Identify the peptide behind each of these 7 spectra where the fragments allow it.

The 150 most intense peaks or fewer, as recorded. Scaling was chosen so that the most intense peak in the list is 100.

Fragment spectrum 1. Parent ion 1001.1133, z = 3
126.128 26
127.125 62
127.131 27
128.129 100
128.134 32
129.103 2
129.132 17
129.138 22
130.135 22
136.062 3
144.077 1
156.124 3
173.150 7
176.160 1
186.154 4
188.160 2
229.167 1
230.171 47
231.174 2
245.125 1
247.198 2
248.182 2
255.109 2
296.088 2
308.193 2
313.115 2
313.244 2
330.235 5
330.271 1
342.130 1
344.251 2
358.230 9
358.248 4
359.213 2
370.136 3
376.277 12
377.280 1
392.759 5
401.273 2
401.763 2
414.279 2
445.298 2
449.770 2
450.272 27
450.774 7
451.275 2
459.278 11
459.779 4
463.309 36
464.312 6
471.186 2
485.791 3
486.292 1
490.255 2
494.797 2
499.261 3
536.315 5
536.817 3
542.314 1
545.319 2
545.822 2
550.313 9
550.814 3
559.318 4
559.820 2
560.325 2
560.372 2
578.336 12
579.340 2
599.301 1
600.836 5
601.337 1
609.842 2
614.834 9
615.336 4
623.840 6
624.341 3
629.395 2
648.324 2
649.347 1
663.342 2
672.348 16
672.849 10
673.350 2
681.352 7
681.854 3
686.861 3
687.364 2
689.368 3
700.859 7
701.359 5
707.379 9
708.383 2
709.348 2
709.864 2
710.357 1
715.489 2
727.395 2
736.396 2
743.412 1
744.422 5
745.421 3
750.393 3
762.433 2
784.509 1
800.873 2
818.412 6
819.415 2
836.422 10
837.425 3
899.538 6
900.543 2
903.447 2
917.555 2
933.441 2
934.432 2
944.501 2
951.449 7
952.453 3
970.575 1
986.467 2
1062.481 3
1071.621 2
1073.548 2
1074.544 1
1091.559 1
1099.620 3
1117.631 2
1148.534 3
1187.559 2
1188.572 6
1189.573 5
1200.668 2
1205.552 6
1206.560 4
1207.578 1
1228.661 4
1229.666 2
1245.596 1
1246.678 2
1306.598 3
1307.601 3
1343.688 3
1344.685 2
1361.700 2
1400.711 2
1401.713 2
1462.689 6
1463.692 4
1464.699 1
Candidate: [TMT6plex]-QK[TMT6plex]S[Phospho]DAEEDGVTGS[Phospho]QDEEDSK[TMT6plex]
Posterior probability: 0.95
From protein: Calnexin (Canx, P35564) | Measured neutral mass: 3000.318 Da
Identified fragments:
| m/z | ion |
|---|---|
| 126.128 | tag reporter |
| 127.125 | tag reporter |
| 127.131 | tag reporter |
| 128.129 | tag reporter |
| 128.134 | tag reporter |
| 129.132 | tag reporter |
| 129.138 | tag reporter |
| 130.135 | tag reporter |
| 230.171 | intact tag |
| 231.174 | intact tag M+1 |
| 330.235 | a1+ |
| 358.230 | b1+ |
| 358.248 | b2++ |
| 376.277 | y1+ |
| 377.280 | y1+ M+1 |
| 392.759 | b3-H3PO4++ |
| 445.298 | y2-H2O+ |
| 450.272 | b4-H3PO4++ |
| 450.774 | b4-H3PO4++ M+1 |
| 451.275 | b4-H3PO4++ M+2 |
| 463.309 | y2+ |
| 464.312 | y2+ M+1 |
| 485.791 | b5-H3PO4++ |
| 486.292 | b5-H3PO4++ M+1 |
| 490.255 | b4-H2O++ |
| 499.261 | b4++ |
| 550.313 | b6-H3PO4++ |
| 550.814 | b6-H3PO4++ M+1 |
| 560.325 | y3-H2O+ |
| 578.336 | y3+ |
| 579.340 | y3+ M+1 |
| 599.301 | b6++ |
| 614.834 | b7-H3PO4++ |
| 615.336 | b7-H3PO4++ M+1 |
| 672.348 | b8-H3PO4++ |
| 672.849 | b8-H3PO4++ M+1 |
| 673.350 | b8-H3PO4++ M+2 |
| 689.368 | y4-H2O+ |
| 700.859 | b9-H3PO4++ |
| 701.359 | b9-H3PO4++ M+1 |
| 707.379 | y4+ |
| 708.383 | y4+ M+1 |
| 715.489 | b2+ |
| 750.393 | b10-H3PO4++ |
| 784.509 | b3-H3PO4+ |
| 818.412 | y5-H2O+ |
| 819.415 | y5-H2O+ M+1 |
| 836.422 | y5+ |
| 837.425 | y5+ M+1 |
| 899.538 | b4-H3PO4+ |
| 900.543 | b4-H3PO4+ M+1 |
| 933.441 | y6-H2O+ |
| 934.432 | y6-H2O+ M+1 |
| 951.449 | y6+ |
| 952.453 | y6+ M+1 |
| 970.575 | b5-H3PO4+ |
| 1062.481 | y7-NH3+ |
| 1099.620 | b6-H3PO4+ |
| 1148.534 | y8-H3PO4+ |
| 1205.552 | y9-H3PO4+ |
| 1206.560 | y9-H3PO4+ M+1 |
| 1207.578 | y9-H3PO4+ M+2 |
| 1228.661 | b7-H3PO4+ |
| 1229.666 | b7-H3PO4+ M+1 |
| 1306.598 | y10-H3PO4+ |
| 1307.601 | y10-H3PO4+ M+1 |
| 1343.688 | b8-H3PO4+ |
| 1344.685 | b8-H3PO4+ M+1 |
| 1400.711 | b9-H3PO4+ |
| 1401.713 | b9-H3PO4+ M+1 |
| 1462.689 | y12-H3PO4+ |
| 1463.692 | y12-H3PO4+ M+1 |
| 1464.699 | y12-H3PO4+ M+2 |

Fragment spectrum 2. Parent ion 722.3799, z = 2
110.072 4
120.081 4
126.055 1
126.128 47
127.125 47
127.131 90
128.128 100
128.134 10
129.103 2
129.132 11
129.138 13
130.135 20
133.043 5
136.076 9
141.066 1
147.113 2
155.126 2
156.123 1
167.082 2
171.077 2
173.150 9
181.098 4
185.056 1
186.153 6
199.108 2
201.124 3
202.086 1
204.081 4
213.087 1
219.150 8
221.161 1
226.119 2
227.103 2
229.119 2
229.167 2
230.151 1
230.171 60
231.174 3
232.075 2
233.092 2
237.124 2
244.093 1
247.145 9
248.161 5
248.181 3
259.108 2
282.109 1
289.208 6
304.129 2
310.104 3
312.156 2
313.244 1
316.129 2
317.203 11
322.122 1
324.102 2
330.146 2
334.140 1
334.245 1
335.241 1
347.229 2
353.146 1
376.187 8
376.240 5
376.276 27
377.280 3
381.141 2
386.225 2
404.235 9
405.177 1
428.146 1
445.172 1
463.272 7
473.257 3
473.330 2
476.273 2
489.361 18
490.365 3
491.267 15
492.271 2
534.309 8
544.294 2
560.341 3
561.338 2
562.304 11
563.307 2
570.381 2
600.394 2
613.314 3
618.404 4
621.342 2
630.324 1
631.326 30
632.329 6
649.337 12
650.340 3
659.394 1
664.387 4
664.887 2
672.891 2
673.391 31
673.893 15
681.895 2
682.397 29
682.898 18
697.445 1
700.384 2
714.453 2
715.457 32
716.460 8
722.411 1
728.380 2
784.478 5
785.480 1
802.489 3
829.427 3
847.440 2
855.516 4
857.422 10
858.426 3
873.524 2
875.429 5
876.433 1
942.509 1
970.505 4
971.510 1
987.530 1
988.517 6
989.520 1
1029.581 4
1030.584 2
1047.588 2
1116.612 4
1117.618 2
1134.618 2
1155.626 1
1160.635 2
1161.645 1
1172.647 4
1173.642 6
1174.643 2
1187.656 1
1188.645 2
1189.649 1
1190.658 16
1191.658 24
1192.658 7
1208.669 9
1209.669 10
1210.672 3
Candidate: [TMT6plex]-SSSAS[Phospho]PELK[TMT6plex]
Posterior probability: 0.99
From protein: Serine/arginine repetitive matrix protein 2 (Srrm2, Q8BTI8) | Measured neutral mass: 1442.745 Da
Identified fragments:
| m/z | ion |
|---|---|
| 126.128 | tag reporter |
| 127.125 | tag reporter |
| 127.131 | tag reporter |
| 128.128 | tag reporter |
| 128.134 | tag reporter |
| 129.132 | tag reporter |
| 129.138 | tag reporter |
| 130.135 | tag reporter |
| 199.108 | internal PE-CO |
| 227.103 | internal PE |
| 230.171 | intact tag |
| 231.174 | intact tag M+1 |
| 289.208 | a1+ |
| 317.203 | b1+ |
| 376.240 | a2+ |
| 376.276 | y1+ |
| 377.280 | y1+ M+1 |
| 386.225 | b2-H2O+ |
| 404.235 | b2+ |
| 463.272 | a3+ |
| 473.257 | b3-H2O+ |
| 489.361 | y2+ |
| 490.365 | y2+ M+1 |
| 491.267 | b3+ |
| 492.271 | b3+ M+1 |
| 534.309 | a4+ |
| 544.294 | b4-H2O+ |
| 562.304 | b4+ |
| 563.307 | b4+ M+1 |
| 600.394 | y3-H2O+ |
| 618.404 | y3+ |
| 631.326 | b5-H3PO4+ |
| 632.329 | b5-H3PO4+ M+1 |
| 673.391 | p-H3PO4++ |
| 673.893 | p-H3PO4++ M+1 |
| 697.445 | y4-H2O+ |
| 715.457 | y4+ |
| 716.460 | y4+ M+1 |
| 728.380 | b6-H3PO4+ |
| 784.478 | y5-H3PO4+ |
| 785.480 | y5-H3PO4+ M+1 |
| 855.516 | y6-H3PO4+ |
| 857.422 | b7-H3PO4+ |
| 858.426 | b7-H3PO4+ M+1 |
| 970.505 | b8-H3PO4+ |
| 971.510 | b8-H3PO4+ M+1 |
| 1029.581 | y8-H3PO4+ |
| 1030.584 | y8-H3PO4+ M+1 |

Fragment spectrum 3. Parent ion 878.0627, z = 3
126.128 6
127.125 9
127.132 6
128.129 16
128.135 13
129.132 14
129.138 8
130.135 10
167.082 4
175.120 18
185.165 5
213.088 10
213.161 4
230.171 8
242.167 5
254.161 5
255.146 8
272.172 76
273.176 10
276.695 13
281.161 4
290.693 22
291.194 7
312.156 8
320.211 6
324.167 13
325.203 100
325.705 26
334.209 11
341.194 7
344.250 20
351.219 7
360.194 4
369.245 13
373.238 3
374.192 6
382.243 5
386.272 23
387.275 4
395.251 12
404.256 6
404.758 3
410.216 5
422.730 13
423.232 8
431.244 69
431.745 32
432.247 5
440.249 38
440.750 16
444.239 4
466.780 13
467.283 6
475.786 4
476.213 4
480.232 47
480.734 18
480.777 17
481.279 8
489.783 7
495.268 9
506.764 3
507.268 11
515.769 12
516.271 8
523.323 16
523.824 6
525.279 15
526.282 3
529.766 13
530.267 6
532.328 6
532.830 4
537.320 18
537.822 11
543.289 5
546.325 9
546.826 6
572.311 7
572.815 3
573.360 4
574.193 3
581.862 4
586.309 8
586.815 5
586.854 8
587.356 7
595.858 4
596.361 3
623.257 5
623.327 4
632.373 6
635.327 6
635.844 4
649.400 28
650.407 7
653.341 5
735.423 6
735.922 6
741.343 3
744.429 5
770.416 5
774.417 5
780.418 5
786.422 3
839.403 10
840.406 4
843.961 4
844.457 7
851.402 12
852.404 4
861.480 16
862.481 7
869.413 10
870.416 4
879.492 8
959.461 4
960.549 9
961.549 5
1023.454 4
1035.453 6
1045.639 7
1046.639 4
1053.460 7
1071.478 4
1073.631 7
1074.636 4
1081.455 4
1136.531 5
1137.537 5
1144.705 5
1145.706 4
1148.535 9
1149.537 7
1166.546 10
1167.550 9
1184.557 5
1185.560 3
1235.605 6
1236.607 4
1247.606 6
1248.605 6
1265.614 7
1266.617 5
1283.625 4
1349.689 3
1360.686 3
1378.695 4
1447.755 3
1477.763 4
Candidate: [TMT6plex]-RPPS[Phospho]PDVIVLS[Phospho]DSEQPSS[Phospho]PR
Posterior probability: 0.85
Also possible: [TMT6plex]-RPPS[Phospho]PDVIVLSDS[Phospho]EQPSS[Phospho]PR - 0.10
From protein: Transcriptional repressor p66 alpha (Gatad2a, Q8CHY6) | Measured neutral mass: 2631.166 Da
Identified fragments for the first candidate:
| m/z | ion |
|---|---|
| 126.128 | tag reporter |
| 127.125 | tag reporter |
| 127.132 | tag reporter |
| 128.129 | tag reporter |
| 128.135 | tag reporter |
| 129.132 | tag reporter |
| 129.138 | tag reporter |
| 130.135 | tag reporter |
| 175.120 | y1+ |
| 185.165 | internal VI-CO |
| 213.088 | internal PD |
| 213.161 | internal VI |
| 230.171 | intact tag |
| 242.167 | b2++ |
| 254.161 | y2-H2O+ |
| 255.146 | y2-NH3+ |
| 272.172 | y2+ |
| 273.176 | y2+ M+1 |
| 290.693 | b3++ |
| 291.194 | b3++ M+1 |
| 312.156 | internal PDV |
| 325.203 | b4-H3PO4++ |
| 325.705 | b4-H3PO4++ M+1 |
| 341.194 | y3-H3PO4+ |
| 374.192 | b4++ |
| 386.272 | b1+ |
| 387.275 | b1+ M+1 |
| 431.244 | b6-H3PO4++ |
| 431.745 | b6-H3PO4++ M+1 |
| 432.247 | b6-H3PO4++ M+2 |
| 480.232 | b6++ |
| 480.734 | b6++ M+1 |
| 480.777 | b7-H3PO4++ |
| 481.279 | b7-H3PO4++ M+1 |
| 525.279 | y5-H3PO4+ |
| 526.282 | y5-H3PO4+ M+1 |
| 529.766 | b7++ |
| 530.267 | b7++ M+1 |
| 537.320 | b8-H3PO4++ |
| 537.822 | b8-H3PO4++ M+1 |
| 574.193 | internal PPS[Phospho]PD |
| 586.309 | b8++ |
| 586.815 | b8++ M+1 |
| 586.854 | b9-H3PO4++ |
| 587.356 | b9-H3PO4++ M+1 |
| 623.257 | y5+ |
| 635.844 | b9++ |
| 649.400 | b4-H3PO4+ |
| 650.407 | b4-H3PO4+ M+1 |
| 653.341 | y6-H3PO4+ |
| 861.480 | b6-H3PO4+ |
| 862.481 | b6-H3PO4+ M+1 |
| 869.413 | y8-H3PO4+ |
| 870.416 | y8-H3PO4+ M+1 |
| 959.461 | b6+ |
| 960.549 | b7-H3PO4+ |
| 961.549 | b7-H3PO4+ M+1 |
| 1073.631 | b8-H3PO4+ |
| 1074.636 | b8-H3PO4+ M+1 |

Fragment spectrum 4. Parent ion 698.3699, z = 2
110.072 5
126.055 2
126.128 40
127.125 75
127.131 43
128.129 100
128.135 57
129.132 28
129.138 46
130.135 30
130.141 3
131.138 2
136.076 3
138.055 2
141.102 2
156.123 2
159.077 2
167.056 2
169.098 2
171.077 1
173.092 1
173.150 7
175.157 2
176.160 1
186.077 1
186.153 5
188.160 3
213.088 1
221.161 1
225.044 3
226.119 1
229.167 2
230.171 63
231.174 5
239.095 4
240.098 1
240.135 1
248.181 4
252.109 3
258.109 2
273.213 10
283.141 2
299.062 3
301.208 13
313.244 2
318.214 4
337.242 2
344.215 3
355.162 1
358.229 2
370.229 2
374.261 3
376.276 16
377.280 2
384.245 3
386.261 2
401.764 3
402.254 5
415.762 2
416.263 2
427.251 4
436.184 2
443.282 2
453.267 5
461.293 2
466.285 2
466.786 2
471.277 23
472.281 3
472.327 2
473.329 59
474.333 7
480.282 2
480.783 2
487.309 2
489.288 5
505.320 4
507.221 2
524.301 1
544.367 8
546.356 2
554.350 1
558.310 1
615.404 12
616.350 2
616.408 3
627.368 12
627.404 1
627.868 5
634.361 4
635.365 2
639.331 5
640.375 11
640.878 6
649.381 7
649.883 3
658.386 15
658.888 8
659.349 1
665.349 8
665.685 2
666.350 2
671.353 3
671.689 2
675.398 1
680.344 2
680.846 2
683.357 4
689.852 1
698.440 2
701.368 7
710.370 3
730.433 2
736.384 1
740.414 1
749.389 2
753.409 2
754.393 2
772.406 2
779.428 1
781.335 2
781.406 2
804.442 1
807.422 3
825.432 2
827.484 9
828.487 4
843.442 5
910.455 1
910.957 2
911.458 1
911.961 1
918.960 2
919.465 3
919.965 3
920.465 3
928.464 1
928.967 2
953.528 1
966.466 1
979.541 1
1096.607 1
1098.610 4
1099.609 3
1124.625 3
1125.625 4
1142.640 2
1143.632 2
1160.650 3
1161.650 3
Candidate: [TMT6plex]-ATS[Phospho]PDAAPK[TMT6plex]
Posterior probability: 0.98
From protein: E3 ubiquitin/ISG15 ligase TRIM25 (Trim25, Q61510) | Measured neutral mass: 1394.725 Da
Identified fragments:
| m/z | ion |
|---|---|
| 126.128 | tag reporter |
| 127.125 | tag reporter |
| 127.131 | tag reporter |
| 128.129 | tag reporter |
| 128.135 | tag reporter |
| 129.132 | tag reporter |
| 129.138 | tag reporter |
| 130.135 | tag reporter |
| 130.141 | tag reporter |
| 131.138 | tag reporter |
| 230.171 | intact tag |
| 231.174 | intact tag M+1 |
| 240.135 | internal AAP |
| 258.109 | internal DAA |
| 273.213 | a1+ |
| 301.208 | b1+ |
| 355.162 | internal PDAA |
| 374.261 | a2+ |
| 376.276 | y1+ |
| 377.280 | y1+ M+1 |
| 384.245 | b2-H2O+ |
| 402.254 | b2+ |
| 471.277 | b3-H3PO4+ |
| 472.281 | b3-H3PO4+ M+1 |
| 473.329 | y2+ |
| 474.333 | y2+ M+1 |
| 544.367 | y3+ |
| 615.404 | y4+ |
| 616.408 | y4+ M+1 |
| 649.381 | p-H3PO4++ |
| 649.883 | p-H3PO4++ M+1 |
| 683.357 | b5-H3PO4+ |
| 689.852 | p-NH3++ |
| 730.433 | y5+ |
| 754.393 | b6-H3PO4+ |
| 781.335 | b5+ |
| 825.432 | b7-H3PO4+ |
| 827.484 | y6+ |
| 828.487 | y6+ M+1 |

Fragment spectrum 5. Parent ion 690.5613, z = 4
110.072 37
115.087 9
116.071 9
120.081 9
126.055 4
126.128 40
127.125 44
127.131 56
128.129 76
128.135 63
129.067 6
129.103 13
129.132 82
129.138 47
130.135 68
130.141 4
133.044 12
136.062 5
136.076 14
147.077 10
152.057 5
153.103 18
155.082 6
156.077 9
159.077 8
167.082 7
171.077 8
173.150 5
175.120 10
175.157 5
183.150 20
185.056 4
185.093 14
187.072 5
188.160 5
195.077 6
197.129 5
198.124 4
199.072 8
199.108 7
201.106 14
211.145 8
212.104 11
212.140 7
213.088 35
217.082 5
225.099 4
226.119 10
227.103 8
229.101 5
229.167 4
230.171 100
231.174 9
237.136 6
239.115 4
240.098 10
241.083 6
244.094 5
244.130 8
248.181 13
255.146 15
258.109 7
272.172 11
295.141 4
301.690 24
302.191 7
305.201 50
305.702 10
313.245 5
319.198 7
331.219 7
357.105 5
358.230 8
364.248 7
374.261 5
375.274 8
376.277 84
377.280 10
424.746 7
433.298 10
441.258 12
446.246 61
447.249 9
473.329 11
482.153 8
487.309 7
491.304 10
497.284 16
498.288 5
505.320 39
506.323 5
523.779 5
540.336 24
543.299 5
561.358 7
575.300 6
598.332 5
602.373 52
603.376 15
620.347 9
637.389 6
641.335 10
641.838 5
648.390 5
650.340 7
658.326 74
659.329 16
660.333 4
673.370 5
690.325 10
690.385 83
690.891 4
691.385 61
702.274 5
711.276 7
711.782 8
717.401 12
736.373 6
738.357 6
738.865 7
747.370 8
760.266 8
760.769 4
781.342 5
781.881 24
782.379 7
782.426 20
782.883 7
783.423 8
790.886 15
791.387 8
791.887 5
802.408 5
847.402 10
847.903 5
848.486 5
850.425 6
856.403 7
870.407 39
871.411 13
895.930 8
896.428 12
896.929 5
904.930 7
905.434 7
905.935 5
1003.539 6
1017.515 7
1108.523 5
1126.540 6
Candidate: [TMT6plex]-TDPDPDPMSGGPRPC[Carbamidomethyl]S[Phospho]PSTPQPR as its M+1 isotope
Posterior probability: 0.65
Also possible: [TMT6plex]-TDPDPDPMS[Phospho]GGPRPC[Carbamidomethyl]SPSTPQPR as its M+1 isotope - 0.30
From protein: RNA pseudouridylate synthase domain-containing protein 1 (Rpusd1, Q8VCZ8) | Measured neutral mass: 2758.216 Da (M+1 peak)
Identified fragments for the first candidate:
| m/z | ion |
|---|---|
| 126.128 | tag reporter |
| 127.125 | tag reporter |
| 127.131 | tag reporter |
| 128.129 | tag reporter |
| 128.135 | tag reporter |
| 129.132 | tag reporter |
| 129.138 | tag reporter |
| 130.135 | tag reporter |
| 130.141 | tag reporter |
| 133.044 | imm C(cam) |
| 175.120 | y1+ |
| 212.104 | internal GGP |
| 230.171 | intact tag |
| 231.174 | intact tag M+1 |
| 255.146 | y2-NH3+ |
| 272.172 | y2+ |
| 331.219 | b1+ |
| 446.246 | b2+ |
| 447.249 | b2+ M+1 |
| 497.284 | y4+ |
| 498.288 | y4+ M+1 |
| 543.299 | b3+ |
| 598.332 | y5+ |
| 658.326 | b4+ |
| 659.329 | b4+ M+1 |
| 660.333 | b4+ M+2 |
| 738.357 | y14-H3PO4++ |
| 738.865 | y14-H3PO4++ M+1 |
| 781.881 | y15-H3PO4++ |
| 782.379 | y15-H3PO4++ M+1 |
| 782.883 | y15-H3PO4++ M+2 |
| 847.402 | y16-H3PO4++ |
| 847.903 | y16-H3PO4++ M+1 |
| 870.407 | b6+ |
| 871.411 | b6+ M+1 |
| 895.930 | y17-H3PO4++ |
| 896.428 | y17-H3PO4++ M+1 |
| 896.929 | y17-H3PO4++ M+2 |
| 1108.523 | y10-H3PO4+ |

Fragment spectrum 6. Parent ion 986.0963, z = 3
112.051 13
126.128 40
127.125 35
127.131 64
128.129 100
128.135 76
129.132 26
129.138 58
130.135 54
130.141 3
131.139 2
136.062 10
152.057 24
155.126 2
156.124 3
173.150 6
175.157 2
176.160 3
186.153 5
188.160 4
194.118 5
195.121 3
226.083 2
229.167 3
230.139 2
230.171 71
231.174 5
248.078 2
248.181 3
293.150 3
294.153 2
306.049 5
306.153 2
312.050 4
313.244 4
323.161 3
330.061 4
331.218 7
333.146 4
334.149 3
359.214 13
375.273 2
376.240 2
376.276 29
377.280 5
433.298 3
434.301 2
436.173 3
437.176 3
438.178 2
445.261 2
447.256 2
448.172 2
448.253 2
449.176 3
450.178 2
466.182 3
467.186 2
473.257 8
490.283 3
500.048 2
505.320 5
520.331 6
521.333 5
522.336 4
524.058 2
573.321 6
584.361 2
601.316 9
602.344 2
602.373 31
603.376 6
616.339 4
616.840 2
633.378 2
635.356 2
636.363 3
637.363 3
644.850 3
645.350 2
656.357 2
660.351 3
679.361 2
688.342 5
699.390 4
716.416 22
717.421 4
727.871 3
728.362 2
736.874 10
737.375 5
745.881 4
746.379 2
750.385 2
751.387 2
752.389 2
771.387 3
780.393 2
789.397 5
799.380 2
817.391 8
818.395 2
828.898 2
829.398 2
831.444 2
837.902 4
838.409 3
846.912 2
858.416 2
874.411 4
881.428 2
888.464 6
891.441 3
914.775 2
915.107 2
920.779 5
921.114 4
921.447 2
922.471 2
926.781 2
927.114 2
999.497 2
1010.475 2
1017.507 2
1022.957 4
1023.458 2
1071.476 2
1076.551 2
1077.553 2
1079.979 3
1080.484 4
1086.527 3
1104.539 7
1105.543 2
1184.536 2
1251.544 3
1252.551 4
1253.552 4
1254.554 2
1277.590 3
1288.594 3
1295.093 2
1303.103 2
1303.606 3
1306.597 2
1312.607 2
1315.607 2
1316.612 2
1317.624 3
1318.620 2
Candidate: [TMT6plex]-ENQSEGK[TMT6plex]GS[Phospho]DSDS[Phospho]EGDNPEK[TMT6plex]
Posterior probability: 0.90
Also possible: [TMT6plex]-ENQSEGK[TMT6plex]GS[Phospho]DS[Phospho]DSEGDNPEK[TMT6plex] - 0.10
From protein: Vacuolar protein sorting-associated protein 4A (Vps4a, Q8VEJ9) | Measured neutral mass: 2955.267 Da
Identified fragments for the first candidate:
| m/z | ion |
|---|---|
| 126.128 | tag reporter |
| 127.125 | tag reporter |
| 127.131 | tag reporter |
| 128.129 | tag reporter |
| 128.135 | tag reporter |
| 129.132 | tag reporter |
| 129.138 | tag reporter |
| 130.135 | tag reporter |
| 130.141 | tag reporter |
| 131.139 | tag reporter |
| 230.171 | intact tag |
| 231.174 | intact tag M+1 |
| 331.218 | a1+ |
| 359.214 | b1+ |
| 376.276 | y1+ |
| 377.280 | y1+ M+1 |
| 445.261 | a2+ |
| 473.257 | b2+ |
| 505.320 | y2+ |
| 573.321 | a3+ |
| 584.361 | y3-H2O+ |
| 601.316 | b3+ |
| 602.373 | y3+ |
| 603.376 | y3+ M+1 |
| 616.339 | b7++ |
| 616.840 | b7++ M+1 |
| 644.850 | b8++ |
| 645.350 | b8++ M+1 |
| 660.351 | a4+ |
| 679.361 | b9-H3PO4++ |
| 688.342 | b4+ |
| 699.390 | y4-NH3+ |
| 716.416 | y4+ |
| 717.421 | y4+ M+1 |
| 736.874 | b10-H3PO4++ |
| 737.375 | b10-H3PO4++ M+1 |
| 780.393 | b11-H3PO4++ |
| 789.397 | a5+ |
| 799.380 | b5-H2O+ |
| 817.391 | b5+ |
| 818.395 | b5+ M+1 |
| 831.444 | y5+ |
| 837.902 | b12-H3PO4++ |
| 838.409 | b12-H3PO4++ M+1 |
| 874.411 | b6+ |
| 888.464 | y6+ |
| 999.497 | y7-H2O+ |
| 1017.507 | y7+ |
| 1086.527 | y8-H3PO4+ |
| 1288.594 | y10-H3PO4+ |

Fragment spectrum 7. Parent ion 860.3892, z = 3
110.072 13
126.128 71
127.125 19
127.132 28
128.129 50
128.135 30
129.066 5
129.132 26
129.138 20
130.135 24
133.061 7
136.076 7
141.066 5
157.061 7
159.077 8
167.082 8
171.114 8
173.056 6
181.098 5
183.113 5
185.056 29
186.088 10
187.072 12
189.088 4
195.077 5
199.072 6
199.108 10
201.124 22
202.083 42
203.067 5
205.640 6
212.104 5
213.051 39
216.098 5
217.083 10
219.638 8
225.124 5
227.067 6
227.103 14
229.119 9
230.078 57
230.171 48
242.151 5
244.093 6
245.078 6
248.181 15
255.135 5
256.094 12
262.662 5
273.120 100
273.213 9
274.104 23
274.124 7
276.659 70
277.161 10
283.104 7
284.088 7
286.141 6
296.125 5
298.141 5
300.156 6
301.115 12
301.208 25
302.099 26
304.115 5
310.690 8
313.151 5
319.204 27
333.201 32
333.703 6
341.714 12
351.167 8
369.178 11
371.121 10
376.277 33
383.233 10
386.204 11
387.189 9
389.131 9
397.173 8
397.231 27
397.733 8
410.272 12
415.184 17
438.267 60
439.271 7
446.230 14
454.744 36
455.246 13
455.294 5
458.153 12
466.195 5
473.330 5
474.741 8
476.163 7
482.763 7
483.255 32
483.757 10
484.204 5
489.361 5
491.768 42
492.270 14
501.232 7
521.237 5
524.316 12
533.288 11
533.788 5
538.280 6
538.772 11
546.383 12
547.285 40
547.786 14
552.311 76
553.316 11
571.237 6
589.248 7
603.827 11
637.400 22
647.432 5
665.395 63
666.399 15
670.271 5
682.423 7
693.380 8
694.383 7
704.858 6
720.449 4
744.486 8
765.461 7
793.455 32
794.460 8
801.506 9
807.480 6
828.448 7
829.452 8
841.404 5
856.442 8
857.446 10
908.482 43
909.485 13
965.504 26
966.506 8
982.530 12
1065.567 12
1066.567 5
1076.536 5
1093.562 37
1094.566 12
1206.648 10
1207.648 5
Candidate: [TMT6plex]-AHNLQDGQLSDTGDLGEDIAS[Phospho]N
Posterior probability: 0.95
From protein: Kinesin-like protein KIF21A (Kif21a, Q9QXL2) | Measured neutral mass: 2578.146 Da
Identified fragments:
| m/z | ion |
|---|---|
| 110.072 | imm H |
| 126.128 | tag reporter |
| 127.125 | tag reporter |
| 127.132 | tag reporter |
| 128.129 | tag reporter |
| 128.135 | tag reporter |
| 129.132 | tag reporter |
| 129.138 | tag reporter |
| 130.135 | tag reporter |
| 133.061 | y1+ |
| 141.066 | internal TG-H2O |
| 159.077 | internal TG |
| 171.114 | internal LG |
| 173.056 | internal DG |
| 183.113 | internal LS-H2O |
| 185.056 | internal SD-H2O |
| 186.088 | internal GQ |
| 187.072 | internal GE |
| 189.088 | internal DT-CO |
| 199.072 | internal DT-H2O |
| 201.124 | internal LS |
| 202.083 | y2-H3PO4+ |
| 203.067 | internal SD |
| 216.098 | internal QD-CO |
| 217.083 | internal DT |
| 219.638 | b2++ |
| 227.067 | internal ED-H2O |
| 229.119 | internal DL |
| 230.171 | intact tag |
| 242.151 | internal LQ |
| 244.093 | internal QD |
| 245.078 | internal ED |
| 256.094 | internal DTG-H2O |
| 273.120 | y3-H3PO4+ |
| 273.213 | a1+ |
| 274.104 | internal DTG |
| 274.124 | y3-H3PO4+ M+1 |
| 276.659 | b3++ |
| 277.161 | b3++ M+1 |
| 284.088 | internal GED-H2O |
| 286.141 | internal GDL |
| 300.156 | internal LGE |
| 301.115 | internal QDG |
| 301.208 | b1+ |
| 302.099 | internal GED |
| 304.115 | internal SDT |
| 333.201 | b4++ |
| 333.703 | b4++ M+1 |
| 386.204 | y4-H3PO4+ |
| 387.189 | internal TGDL |
| 389.131 | internal DTGD |
| 397.231 | b5++ |
| 397.733 | b5++ M+1 |
| 410.272 | a2+ |
| 415.184 | internal DLGE |
| 438.267 | b2+ |
| 439.271 | b2+ M+1 |
| 446.230 | b6-NH3++ |
| 454.744 | b6++ |
| 455.246 | b6++ M+1 |
| 474.741 | b7-NH3++ |
| 483.255 | b7++ |
| 483.757 | b7++ M+1 |
| 501.232 | y5-H3PO4+ |
| 524.316 | a3+ |
| 538.280 | b8-H2O++ |
| 538.772 | b8-NH3++ |
| 547.285 | b8++ |
| 547.786 | b8++ M+1 |
| 552.311 | b3+ |
| 553.316 | b3+ M+1 |
| 603.827 | b9++ |
| 637.400 | a4+ |
| 665.395 | b4+ |
| 666.399 | b4+ M+1 |
| 704.858 | b11++ |
| 765.461 | a5+ |
| 793.455 | b5+ |
| 794.460 | b5+ M+1 |
| 841.404 | b14++ |
| 908.482 | b6+ |
| 909.485 | b6+ M+1 |
| 965.504 | b7+ |
| 966.506 | b7+ M+1 |
| 1065.567 | a8+ |
| 1066.567 | a8+ M+1 |
| 1076.536 | b8-NH3+ |
| 1093.562 | b8+ |
| 1094.566 | b8+ M+1 |
| 1206.648 | b9+ |
| 1207.648 | b9+ M+1 |

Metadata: The specimen is from Mus musculus.